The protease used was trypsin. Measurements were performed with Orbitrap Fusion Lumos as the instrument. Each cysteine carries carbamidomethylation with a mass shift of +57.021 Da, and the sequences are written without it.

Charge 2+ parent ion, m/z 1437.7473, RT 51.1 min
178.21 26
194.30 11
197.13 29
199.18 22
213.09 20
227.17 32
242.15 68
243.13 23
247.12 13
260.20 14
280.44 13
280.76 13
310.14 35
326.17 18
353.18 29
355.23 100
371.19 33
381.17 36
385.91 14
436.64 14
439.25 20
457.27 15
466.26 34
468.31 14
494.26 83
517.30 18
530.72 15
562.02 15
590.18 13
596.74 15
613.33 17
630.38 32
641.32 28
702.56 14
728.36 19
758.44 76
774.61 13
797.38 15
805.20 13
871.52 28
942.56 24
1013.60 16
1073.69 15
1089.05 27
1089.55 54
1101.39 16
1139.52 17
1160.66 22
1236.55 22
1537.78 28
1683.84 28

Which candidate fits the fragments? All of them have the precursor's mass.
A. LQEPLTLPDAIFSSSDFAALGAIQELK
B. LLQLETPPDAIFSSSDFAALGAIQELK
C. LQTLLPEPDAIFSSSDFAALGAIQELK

B fits best. Matched b and y ions: 11 for A, 13 for B and 10 for C.

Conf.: near certain
Assigned peaks:
199.18: a2
227.17: b2
242.15: ALG internal
260.20: y2
310.14: PPD internal
353.18: QLE-H2O internal
355.23: b3
371.19: QLE internal
381.17: PPDA internal
468.31: b4
494.26: PPDAI internal
517.30: y4
630.38: y5
641.32: PPDAIF internal
758.44: y7
871.52: y8
942.56: y9
1013.60: y10
1089.05: y21²⁺
1089.55: y21²⁺ iso1
1160.66: y11
1683.84: y16